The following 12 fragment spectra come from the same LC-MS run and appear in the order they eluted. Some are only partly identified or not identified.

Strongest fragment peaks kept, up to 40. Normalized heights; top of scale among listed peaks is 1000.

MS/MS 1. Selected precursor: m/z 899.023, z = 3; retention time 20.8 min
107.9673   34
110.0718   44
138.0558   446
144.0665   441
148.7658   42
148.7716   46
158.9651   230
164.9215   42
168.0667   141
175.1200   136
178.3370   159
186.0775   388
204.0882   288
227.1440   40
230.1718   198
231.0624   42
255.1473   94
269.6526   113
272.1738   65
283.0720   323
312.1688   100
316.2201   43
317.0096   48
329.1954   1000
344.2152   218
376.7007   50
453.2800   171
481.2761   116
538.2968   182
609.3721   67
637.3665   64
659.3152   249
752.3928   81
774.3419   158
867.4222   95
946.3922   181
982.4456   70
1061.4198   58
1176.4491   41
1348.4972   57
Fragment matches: nothing assigned
Proposed peptides: unidentified

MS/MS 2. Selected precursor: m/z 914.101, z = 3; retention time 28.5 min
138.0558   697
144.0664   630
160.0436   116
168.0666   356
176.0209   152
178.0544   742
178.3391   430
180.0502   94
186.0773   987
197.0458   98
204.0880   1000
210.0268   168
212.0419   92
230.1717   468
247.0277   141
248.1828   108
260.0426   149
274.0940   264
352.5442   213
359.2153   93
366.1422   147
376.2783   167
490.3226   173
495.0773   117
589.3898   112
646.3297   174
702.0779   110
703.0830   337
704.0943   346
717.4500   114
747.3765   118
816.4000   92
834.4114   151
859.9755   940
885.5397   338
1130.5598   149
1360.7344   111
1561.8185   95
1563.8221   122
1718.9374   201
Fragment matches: 376.2783 is y1 | 490.3226 is y2 | 589.3898 is y3 | 717.4500 is y4 | 885.5397 is y6 | 1360.7344 is y11 | 359.2153 is b1 | 646.3297 is b4 | 747.3765 is b5 | 834.4114 is b6 | 1130.5598 is b9 | 816.4000 is b6-H2O | 138.0558 is HexNAc fragment | 144.0664 is HexNAc fragment | 168.0666 is HexNAc-2H2O | 186.0773 is HexNAc-H2O | 204.0880 is HexNAc | 274.0940 is NeuAc-H2O | 366.1422 is HexHexNAc | 859.9755 is Y0++ | 1718.9374 is Y0 | 230.1717 is whole tag
Proposed peptides:
  (tmt)-ETGETSPAQVNK(tmt) plus O-linked sugar of composition HexNAc2Hex2NeuAc1 (+1021.360 Da), site not determined	high

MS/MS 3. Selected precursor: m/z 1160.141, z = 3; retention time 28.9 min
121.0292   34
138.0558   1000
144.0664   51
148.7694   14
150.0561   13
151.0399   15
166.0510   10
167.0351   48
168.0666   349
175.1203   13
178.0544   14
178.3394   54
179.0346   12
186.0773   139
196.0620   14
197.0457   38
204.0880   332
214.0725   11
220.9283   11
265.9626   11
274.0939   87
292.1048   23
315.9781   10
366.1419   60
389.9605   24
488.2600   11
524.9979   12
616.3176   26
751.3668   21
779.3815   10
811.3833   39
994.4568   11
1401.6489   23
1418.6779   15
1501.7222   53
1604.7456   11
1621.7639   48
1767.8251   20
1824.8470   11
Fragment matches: 175.1203 is y1 | 488.2600 is b2 | 616.3176 is b3 | 779.3815 is b4 | 138.0558 is HexNAc fragment | 144.0664 is HexNAc fragment | 168.0666 is HexNAc-2H2O | 186.0773 is HexNAc-H2O | 204.0880 is HexNAc | 274.0939 is NeuAc-H2O | 292.1048 is NeuAc | 366.1419 is HexHexNAc | 811.3833 is Y1++ | 1418.6779 is Y0 | 1621.7639 is Y1 | 1767.8251 is Y1+Fuc | 1824.8470 is Y2
Proposed peptides:
  (tmt)-EEQYN(HexNAc4Hex5Fuc1NeuAc1)STYR	high
Cleavages seen: 4 of 8
Order not shown by the fragments: E1-E2, N5-Y8

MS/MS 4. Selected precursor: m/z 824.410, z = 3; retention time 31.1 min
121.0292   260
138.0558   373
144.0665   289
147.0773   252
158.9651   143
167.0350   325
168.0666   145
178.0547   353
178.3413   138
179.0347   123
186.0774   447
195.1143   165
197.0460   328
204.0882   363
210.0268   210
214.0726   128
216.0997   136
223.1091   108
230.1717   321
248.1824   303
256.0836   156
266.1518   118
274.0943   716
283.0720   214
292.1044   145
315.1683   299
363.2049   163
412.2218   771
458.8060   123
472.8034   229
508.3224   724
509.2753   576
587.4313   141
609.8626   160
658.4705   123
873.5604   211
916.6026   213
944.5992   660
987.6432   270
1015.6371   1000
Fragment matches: nothing assigned
Proposed peptides: no reliable match

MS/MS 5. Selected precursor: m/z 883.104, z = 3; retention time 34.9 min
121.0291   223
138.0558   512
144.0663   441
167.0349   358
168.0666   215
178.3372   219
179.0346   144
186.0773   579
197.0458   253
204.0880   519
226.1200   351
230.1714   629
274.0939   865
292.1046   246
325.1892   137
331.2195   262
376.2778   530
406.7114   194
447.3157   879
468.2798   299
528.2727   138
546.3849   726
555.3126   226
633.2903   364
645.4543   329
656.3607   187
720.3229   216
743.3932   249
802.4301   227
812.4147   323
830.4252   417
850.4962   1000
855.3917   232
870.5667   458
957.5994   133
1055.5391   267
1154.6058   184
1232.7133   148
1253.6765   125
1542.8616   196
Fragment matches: 376.2778 is y1 | 447.3157 is y2 | 546.3849 is y3 | 645.4543 is y4 | 870.5667 is y6 | 957.5994 is y7 | 1232.7133 is y10 | 331.2195 is b1 | 468.2798 is b2 | 555.3126 is b3 | 656.3607 is b4 | 743.3932 is b5 | 830.4252 is b6 | 1055.5391 is b8 | 528.2727 is b8++ | 1154.6058 is b9 | 1253.6765 is b10 | 812.4147 is b6-H2O | 406.7114 is b6-H2O++ | 802.4301 is a6 | 138.0558 is HexNAc fragment | 144.0663 is HexNAc fragment | 168.0666 is HexNAc-2H2O | 186.0773 is HexNAc-H2O | 204.0880 is HexNAc | 274.0939 is NeuAc-H2O | 292.1046 is NeuAc | 850.4962 is Y0++ | 226.1200 is internal PQ | 325.1892 is internal PQV | 230.1714 is whole tag
Proposed peptides:
  (tmt)-THSTSSPQVVAK(tmt) plus O-linked sugar of composition HexNAc1Hex1NeuAc2 (+947.323 Da), site not determined	high

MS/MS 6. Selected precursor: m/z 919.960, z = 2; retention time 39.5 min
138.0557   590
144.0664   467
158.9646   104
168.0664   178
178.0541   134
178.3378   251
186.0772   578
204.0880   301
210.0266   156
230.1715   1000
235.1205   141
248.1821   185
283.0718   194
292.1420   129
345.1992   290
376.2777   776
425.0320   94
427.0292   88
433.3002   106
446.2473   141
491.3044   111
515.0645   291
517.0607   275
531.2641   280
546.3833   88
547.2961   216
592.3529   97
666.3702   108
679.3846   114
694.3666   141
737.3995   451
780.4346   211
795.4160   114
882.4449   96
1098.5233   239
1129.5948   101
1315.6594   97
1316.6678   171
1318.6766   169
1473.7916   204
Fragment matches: 376.2777 is y1 | 491.3044 is y2 | 592.3529 is y3 | 679.3846 is y4 | 780.4346 is y5 | 1129.5948 is y8 | 345.1992 is b1 | 446.2473 is b2 | 547.2961 is b3 | 694.3666 is b4 | 795.4160 is b5 | 882.4449 is b6 | 1098.5233 is b8 | 666.3702 is a4 | 138.0557 is HexNAc fragment | 144.0664 is HexNAc fragment | 168.0664 is HexNAc-2H2O | 186.0772 is HexNAc-H2O | 204.0880 is HexNAc | 737.3995 is Y0++ | 1473.7916 is Y0 | 230.1715 is whole tag
Proposed peptides:
  (tmt)-DTTFTSTDK(tmt), carrying O-linked sugar of composition HexNAc1Hex1 (+365.132 Da) at an undetermined site	high

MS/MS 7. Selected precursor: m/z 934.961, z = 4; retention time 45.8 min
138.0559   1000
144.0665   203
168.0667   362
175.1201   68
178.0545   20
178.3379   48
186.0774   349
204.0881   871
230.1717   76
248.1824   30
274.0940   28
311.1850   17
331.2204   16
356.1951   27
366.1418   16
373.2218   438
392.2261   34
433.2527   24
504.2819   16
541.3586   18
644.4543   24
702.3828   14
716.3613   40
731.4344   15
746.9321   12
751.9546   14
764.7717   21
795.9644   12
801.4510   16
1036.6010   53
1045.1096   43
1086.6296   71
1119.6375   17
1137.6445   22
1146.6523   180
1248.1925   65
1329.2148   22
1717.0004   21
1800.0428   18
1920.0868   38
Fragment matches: 175.1201 is y1 | 373.2218 is y3 | 702.3828 is y6 | 801.4510 is y7 | 644.4543 is b2 | 1717.0004 is b13 | 356.1951 is y3-NH3 | 392.2261 is y7-H2O++ | 138.0559 is HexNAc fragment | 144.0665 is HexNAc fragment | 168.0667 is HexNAc-2H2O | 186.0774 is HexNAc-H2O | 204.0881 is HexNAc | 366.1418 is HexHexNAc | 764.7717 is Y1+++ | 1045.1096 is Y0++ | 1146.6523 is Y1++ | 1248.1925 is Y2++ | 1329.2148 is Y3++ | 230.1717 is whole tag
Proposed peptides:
  (tmt)-GK(tmt)ANSTGTLVITDPTR plus an N-glycan near 1648 Da; its composition is open	high

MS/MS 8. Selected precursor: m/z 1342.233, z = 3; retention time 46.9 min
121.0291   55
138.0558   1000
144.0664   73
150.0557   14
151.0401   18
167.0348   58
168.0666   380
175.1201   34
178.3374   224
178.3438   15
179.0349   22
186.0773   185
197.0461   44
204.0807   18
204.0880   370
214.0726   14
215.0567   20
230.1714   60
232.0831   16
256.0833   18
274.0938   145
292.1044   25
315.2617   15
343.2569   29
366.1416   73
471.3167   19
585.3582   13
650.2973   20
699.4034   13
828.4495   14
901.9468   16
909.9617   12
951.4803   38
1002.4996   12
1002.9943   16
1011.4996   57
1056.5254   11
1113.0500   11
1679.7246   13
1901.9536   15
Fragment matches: 175.1201 is y1 | 650.2973 is y5 | 343.2569 is b1 | 471.3167 is b2 | 585.3582 is b3 | 699.4034 is b4 | 828.4495 is b5 | 1056.5254 is b7 | 315.2617 is a1 | 138.0558 is HexNAc fragment | 144.0664 is HexNAc fragment | 168.0666 is HexNAc-2H2O | 186.0773 is HexNAc-H2O | 204.0880 is HexNAc | 274.0938 is NeuAc-H2O | 292.1044 is NeuAc | 366.1416 is HexHexNAc | 909.9617 is Y0++ | 1011.4996 is Y1++ | 230.1714 is whole tag
Proposed peptides:
  (tmt)-LQNNENN(HexNAc4Hex5NeuAc2)ISC(cam)VER selected as M+1	high
Cleavages seen: 8 of 12
Order not shown by the fragments: S9-E12

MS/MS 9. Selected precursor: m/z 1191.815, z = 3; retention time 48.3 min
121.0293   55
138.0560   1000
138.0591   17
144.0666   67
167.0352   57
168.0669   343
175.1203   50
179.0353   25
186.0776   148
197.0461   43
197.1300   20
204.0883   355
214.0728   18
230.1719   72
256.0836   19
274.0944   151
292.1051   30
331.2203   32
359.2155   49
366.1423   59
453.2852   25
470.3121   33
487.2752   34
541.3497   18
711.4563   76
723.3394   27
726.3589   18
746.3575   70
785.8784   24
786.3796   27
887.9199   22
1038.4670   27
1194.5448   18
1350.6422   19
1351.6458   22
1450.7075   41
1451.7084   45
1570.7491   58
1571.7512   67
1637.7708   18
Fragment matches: nothing assigned
Proposed peptides: no peptide assigned

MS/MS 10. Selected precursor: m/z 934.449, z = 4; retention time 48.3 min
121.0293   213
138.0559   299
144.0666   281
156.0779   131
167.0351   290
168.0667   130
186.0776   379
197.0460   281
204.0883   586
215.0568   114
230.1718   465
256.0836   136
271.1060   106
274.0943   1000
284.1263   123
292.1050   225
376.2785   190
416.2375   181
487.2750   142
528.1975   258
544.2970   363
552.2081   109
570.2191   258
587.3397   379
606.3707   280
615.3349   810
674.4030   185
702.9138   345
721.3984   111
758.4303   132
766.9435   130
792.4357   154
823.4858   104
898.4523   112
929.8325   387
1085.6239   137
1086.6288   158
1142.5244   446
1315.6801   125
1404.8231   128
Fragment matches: 376.2785 is y1 | 606.3707 is y3 | 721.3984 is y4 | 792.4357 is y5 | 674.4030 is y8++ | 1404.8231 is y9 | 702.9138 is y9++ | 766.9435 is y10++ | 823.4858 is y11++ | 416.2375 is b2 | 487.2750 is b3 | 544.2970 is b4 | 615.3349 is b5 | 898.4523 is b8 | 1142.5244 is b10 | 758.4303 is y10-NH3++ | 587.3397 is a5 | 138.0559 is HexNAc fragment | 144.0666 is HexNAc fragment | 168.0667 is HexNAc-2H2O | 186.0776 is HexNAc-H2O | 204.0883 is HexNAc | 274.0943 is NeuAc-H2O | 292.1050 is NeuAc | 929.8325 is Y0+++ | 284.1263 is internal PGE | 528.1975 is internal PGEED | 230.1718 is whole tag
Proposed peptides:
  (tmt)-GEAGAPGEEDIQGPTK(tmt)ADTEK(tmt), carrying O-linked sugar of composition HexNAc1Hex1NeuAc2 (+947.323 Da) at an undetermined site	high

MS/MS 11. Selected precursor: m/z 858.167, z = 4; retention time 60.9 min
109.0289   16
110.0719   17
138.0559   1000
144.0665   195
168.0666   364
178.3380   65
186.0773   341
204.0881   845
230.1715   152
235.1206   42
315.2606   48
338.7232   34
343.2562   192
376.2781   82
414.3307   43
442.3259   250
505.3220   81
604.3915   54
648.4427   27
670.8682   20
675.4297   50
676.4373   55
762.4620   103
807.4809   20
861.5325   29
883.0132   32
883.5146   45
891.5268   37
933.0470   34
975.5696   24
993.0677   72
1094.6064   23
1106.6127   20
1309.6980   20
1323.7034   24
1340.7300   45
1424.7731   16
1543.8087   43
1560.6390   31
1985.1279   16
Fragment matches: 376.2781 is y1 | 505.3220 is y2 | 604.3915 is y3 | 675.4297 is y4 | 762.4620 is y5 | 861.5325 is y6 | 975.5696 is y7 | 1106.6127 is y8 | 1340.7300 is y10 | 670.8682 is y10++ | 343.2562 is b1 | 442.3259 is b2 | 676.4373 is b4 | 338.7232 is b4++ | 807.4809 is b5 | 1323.7034 is y10-NH3 | 315.2606 is a1 | 414.3307 is a2 | 648.4427 is a4 | 138.0559 is HexNAc fragment | 144.0665 is HexNAc fragment | 168.0666 is HexNAc-2H2O | 186.0773 is HexNAc-H2O | 204.0881 is HexNAc | 891.5268 is Y0++ | 993.0677 is Y1++ | 1094.6064 is Y2++ | 1985.1279 is Y1 | 235.1206 is internal PH | 110.0719 is imm H | 230.1715 is whole tag
Proposed peptides:
  (tmt)-LVPHMNVSAVEK(tmt), glycosylated (about 1648 Da of glycan, composition uncertain)	high

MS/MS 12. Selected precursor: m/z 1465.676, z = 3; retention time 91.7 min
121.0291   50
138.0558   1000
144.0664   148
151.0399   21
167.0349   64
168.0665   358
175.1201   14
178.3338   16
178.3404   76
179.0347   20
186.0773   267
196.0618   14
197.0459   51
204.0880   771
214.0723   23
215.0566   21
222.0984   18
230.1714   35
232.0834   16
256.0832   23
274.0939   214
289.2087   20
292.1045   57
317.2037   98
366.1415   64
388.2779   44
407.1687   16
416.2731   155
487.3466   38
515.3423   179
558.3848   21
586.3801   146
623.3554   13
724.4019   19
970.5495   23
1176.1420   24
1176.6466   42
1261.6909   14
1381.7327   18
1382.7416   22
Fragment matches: nothing assigned
Proposed peptides: not identified

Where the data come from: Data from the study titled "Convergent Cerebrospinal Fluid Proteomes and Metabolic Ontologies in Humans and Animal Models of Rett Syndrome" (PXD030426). The study's record names Homo sapiens and Rattus norvegicus. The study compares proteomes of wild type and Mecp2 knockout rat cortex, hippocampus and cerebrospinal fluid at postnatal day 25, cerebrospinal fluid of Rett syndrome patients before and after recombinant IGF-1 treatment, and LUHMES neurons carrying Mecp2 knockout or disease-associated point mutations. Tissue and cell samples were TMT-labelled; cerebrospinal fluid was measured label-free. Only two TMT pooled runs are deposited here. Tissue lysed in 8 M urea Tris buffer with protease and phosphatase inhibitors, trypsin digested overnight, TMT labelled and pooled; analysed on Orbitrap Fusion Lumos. Protease used: trypsin. Setup: Orbitrap Fusion Lumos, HCD.